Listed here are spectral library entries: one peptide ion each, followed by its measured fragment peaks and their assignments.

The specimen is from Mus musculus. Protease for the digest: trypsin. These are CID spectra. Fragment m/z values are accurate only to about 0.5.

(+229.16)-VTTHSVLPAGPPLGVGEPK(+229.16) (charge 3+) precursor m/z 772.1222
320.74 / 3; 334.68 / 3
369.17 / 5; 376.21 / 4
378.09 / 8 <b5 2+>; 418.74 / 17
427.61 / 11 <b6 2+>; 428.46 / 3
470.27 / 4; 473.22 / 27 <y2>
474.11 / 5 <y2 isotope>; 484.22 / 35 <b7 2+>
513.23 / 2; 532.84 / 9 <b8 2+>
546.25 / 4; 559.10 / 3
561.81 / 88 <y9 2+>; 568.15 / 11 <b9 2+>
582.91 / 3; 590.22 / 14 <y10 2+>
596.81 / 38 <b10 2+>; 602.26 / 4 <y3>
609.11 / 10; 609.76 / 9
610.36 / 8; 645.15 / 5 <b11 2+>
650.20 / 3; 652.15 / 5
659.29 / 35 <y4>; 665.15 / 4
668.19 / 6 <b4>; 674.30 / 100 <y12 2+>
675.55 / 3; 689.30 / 5
700.59 / 4; 710.74 / 2
714.13 / 3; 715.53 / 4
722.74 / 13; 729.24 / 3
730.77 / 15 <y13 2+>; 731.81 / 6
736.74 / 15; 739.97 / 6
742.82 / 2; 744.21 / 3
745.89 / 6; 747.54 / 7
750.49 / 40 <b13 2+>; 751.65 / 3
753.54 / 2; 754.31 / 6
757.26 / 9; 758.15 / 6
758.83 / 7; 760.15 / 4
762.95 / 12; 764.00 / 3
766.13 / 5; 778.73 / 7 <b14 2+>
806.40 / 9; 807.35 / 5
815.22 / 19 <y6>; 816.25 / 4 <y6 isotope>
824.06 / 5; 828.41 / 51 <b15 2+>
831.76 / 4; 836.02 / 4
854.29 / 9 <b6>; 857.02 / 8 <b16 2+>
860.39 / 3; 861.14 / 2
875.17 / 3; 876.76 / 3
884.69 / 3; 892.12 / 5
902.17 / 3; 904.35 / 3
921.48 / 45 <b17 2+>; 949.29 / 3
960.73 / 7; 967.30 / 49 <b7>
968.33 / 14 <b7 isotope>; 969.63 / 3
1002.96 / 2; 1011.01 / 6
1025.32 / 7 <y8>; 1026.18 / 4 <y8 isotope>
1033.89 / 5; 1079.01 / 2
1096.53 / 6; 1122.72 / 24
1135.36 / 6 <b9>; 1179.32 / 9 <y10>
1180.13 / 3 <y10 isotope>; 1192.43 / 30 <b10>
1193.49 / 10 <b10 isotope>; 1250.23 / 3
1347.49 / 15 <y12>; 1348.34 / 8 <y12 isotope>
Match confidence: 99%

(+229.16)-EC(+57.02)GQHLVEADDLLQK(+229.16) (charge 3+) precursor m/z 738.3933
230.13 / 13; 313.12 / 3
315.18 / 9; 316.21 / 3
343.19 / 17; 344.15 / 5
376.20 / 41 <y1>; 377.25 / 8 <y1 isotope>
407.07 / 4; 414.21 / 17
415.17 / 7; 421.11 / 20 <b5 2+>
463.67 / 4; 477.64 / 18 <b6 2+>
486.14 / 2; 487.05 / 7
489.22 / 10; 490.22 / 6
504.19 / 45 <y2>; 505.23 / 7 <y2 isotope>
515.17 / 12; 516.02 / 4
527.37 / 21 <b7 2+>; 543.15 / 74
544.12 / 44; 570.31 / 3
577.38 / 3; 591.78 / 24 <b8 2+>
607.07 / 4; 617.21 / 25 <y3>
618.28 / 4 <y3 isotope>; 620.13 / 5
621.16 / 5; 627.27 / 22 <b9 2+>
637.68 / 4; 660.87 / 3
664.24 / 10; 673.17 / 3
684.75 / 26 <b10 2+>; 685.98 / 4
702.76 / 3; 704.09 / 6 <b4>
706.16 / 2; 711.94 / 6
713.20 / 3; 717.15 / 4
720.37 / 5; 722.54 / 2
723.39 / 5; 726.34 / 14
727.30 / 3; 728.19 / 4
729.32 / 33; 730.54 / 13
732.23 / 29; 742.21 / 19 <b11 2+>
748.08 / 3; 749.20 / 4
767.15 / 4; 784.58 / 5
798.83 / 86 <b12 2+>; 835.36 / 3
841.01 / 7; 845.30 / 6 <y5>
846.25 / 6; 855.41 / 85 <b13 2+>
868.12 / 6; 873.75 / 8
883.64 / 3; 887.14 / 3
910.52 / 3; 915.14 / 2
919.45 / 53 <b14 2+>; 927.76 / 3
932.22 / 46; 933.33 / 100
954.27 / 3 <b6>; 960.28 / 12 <y6>
986.28 / 5; 987.30 / 7
1031.33 / 7; 1032.26 / 2
1044.40 / 4; 1061.30 / 6
1062.30 / 15; 1099.42 / 5
1100.35 / 15; 1101.45 / 3
1132.27 / 10; 1133.42 / 32
1160.43 / 8 <y8>; 1161.33 / 3 <y8 isotope>
1245.43 / 3; 1246.38 / 11
1259.56 / 6 <y9>; 1317.46 / 10
1318.40 / 14; 1319.38 / 10
1320.48 / 13; 1321.52 / 13
Match confidence: 99%

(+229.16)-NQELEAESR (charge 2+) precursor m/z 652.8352
230.12 / 4; 232.05 / 1
244.08 / 1; 245.14 / 5 <y2-NH3>
262.16 / 48 <y2>; 262.95 / 2
316.15 / 2; 344.28 / 8
356.22 / 2; 357.78 / 2
361.17 / 1; 374.25 / 1
376.20 / 1; 391.15 / 1
422.18 / 3; 427.17 / 1
431.08 / 1; 444.39 / 3
445.19 / 2; 457.78 / 2
462.15 / 32 <y4>; 463.24 / 2 <y4 isotope>
472.21 / 7 <b2>; 480.01 / 1
481.66 / 1; 529.43 / 1
539.20 / 1; 554.00 / 1
554.81 / 10; 556.09 / 2
557.15 / 2; 562.30 / 4
563.81 / 6; 569.33 / 2
570.33 / 3; 571.27 / 3
572.19 / 1; 573.49 / 5
582.95 / 2; 591.19 / 3 <y5>
592.09 / 1 <y5 isotope>; 594.55 / 2
595.24 / 1; 600.17 / 4
601.18 / 26 <b3>; 602.78 / 6
603.77 / 52; 604.78 / 2
613.02 / 1; 613.99 / 2
616.81 / 1; 617.91 / 6
618.81 / 1; 619.90 / 1
620.75 / 2; 622.00 / 3
622.87 / 2; 626.40 / 3
628.31 / 1; 629.11 / 2
631.10 / 9; 631.95 / 2
632.77 / 2; 634.70 / 4
635.50 / 7; 636.32 / 2
637.74 / 6; 641.06 / 2
644.09 / 85 <prec-H2O 2+>; 646.52 / 4
648.11 / 1; 687.04 / 2
703.69 / 1; 704.31 / 19 <y6>
714.36 / 15 <b4>; 729.13 / 2
743.18 / 2; 806.14 / 1
815.35 / 5 <y7-H2O>; 826.23 / 2
833.26 / 6 <y7>; 843.36 / 57 <b5>
914.37 / 18 <b6>; 943.18 / 1
944.20 / 2; 961.42 / 8 <y8>
1015.62 / 7; 1025.34 / 1
1026.31 / 2; 1042.46 / 2
1043.49 / 100 <b7>; 1075.39 / 6
1112.43 / 2 <b8-H2O>; 1130.56 / 9 <b8>
1132.45 / 1; 1146.35 / 6
1147.35 / 13; 1148.43 / 9
1149.33 / 9; 1150.36 / 11
Match confidence: 99%

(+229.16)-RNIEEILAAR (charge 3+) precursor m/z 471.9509
175.10 / 11 <y1>; 199.08 / 4
229.24 / 12; 230.18 / 4
236.71 / 8; 250.70 / 5
284.90 / 5; 293.51 / 4
294.79 / 4; 303.19 / 6
317.35 / 18 <y3>; 330.24 / 7
342.33 / 6; 343.34 / 4
357.99 / 9; 363.24 / 7
371.89 / 19 <b4 2+>; 375.26 / 6
376.25 / 31; 377.27 / 20
378.36 / 7; 384.56 / 5
385.52 / 6; 397.42 / 4
400.46 / 4; 405.20 / 4
406.21 / 8; 406.84 / 5
415.44 / 4; 418.10 / 6
422.24 / 9; 429.29 / 4
430.19 / 20 <y4>; 431.19 / 6 <y4 isotope>
433.08 / 7; 436.42 / 41 <b5 2+>
438.16 / 7; 439.18 / 5
440.14 / 4; 441.17 / 7
441.89 / 9; 443.95 / 5
445.66 / 49; 450.41 / 4
451.45 / 33; 452.79 / 4
453.80 / 15; 454.42 / 9
455.25 / 7; 456.42 / 6
457.31 / 14; 457.97 / 8 <y8 2+>
460.16 / 12; 461.09 / 7
463.04 / 41; 464.54 / 6
465.99 / 100 <prec-H2O 3+>; 476.26 / 4
477.28 / 11; 483.19 / 6
484.31 / 5; 488.25 / 4
489.35 / 8; 492.80 / 15 <b6 2+>
495.53 / 6; 509.95 / 5
510.79 / 9; 519.25 / 17
531.37 / 3; 541.27 / 6
543.47 / 25 <y5>; 549.53 / 40 <b7 2+>
568.34 / 6; 571.06 / 5
577.38 / 5; 578.33 / 4
584.20 / 5; 584.98 / 49 <b8 2+>
585.98 / 4; 596.29 / 6
597.47 / 4; 601.33 / 8
602.45 / 13; 613.32 / 10 <b3>
620.44 / 30 <b9 2+>; 629.12 / 34
630.40 / 7; 645.26 / 6
646.31 / 5; 672.31 / 20 <y6>
673.25 / 4 <y6 isotope>; 688.36 / 4
689.36 / 5; 725.42 / 6
786.53 / 4; 787.37 / 5
788.37 / 8; 809.14 / 5
854.34 / 9; 866.36 / 4
Match confidence: 99%

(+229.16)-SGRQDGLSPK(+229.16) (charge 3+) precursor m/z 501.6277
230.14 / 1; 237.19 / 2 <y2 2+>
265.64 / 1; 329.71 / 1
338.65 / 2; 351.25 / 2
376.25 / 2 <y1>; 387.19 / 38 <b5 2+>
387.87 / 3; 406.99 / 2
415.66 / 2; 458.21 / 3
463.70 / 1; 465.58 / 3
466.33 / 100; 467.42 / 4
469.88 / 2; 470.98 / 2
472.23 / 2; 473.19 / 9 <y2>
474.04 / 1 <y2 isotope>; 475.02 / 3
481.74 / 1; 483.97 / 4
485.47 / 2; 486.10 / 2
489.91 / 2; 491.90 / 7
493.66 / 2; 495.29 / 5
495.94 / 7; 497.04 / 1
515.77 / 4 <b8 2+>; 560.27 / 4 <y3>
573.25 / 2; 637.27 / 2
664.72 / 1; 673.07 / 12 <y4>
674.00 / 10; 674.83 / 8
730.27 / 15 <y5>; 731.36 / 2 <y5 isotope>
813.07 / 2
Match confidence: 99%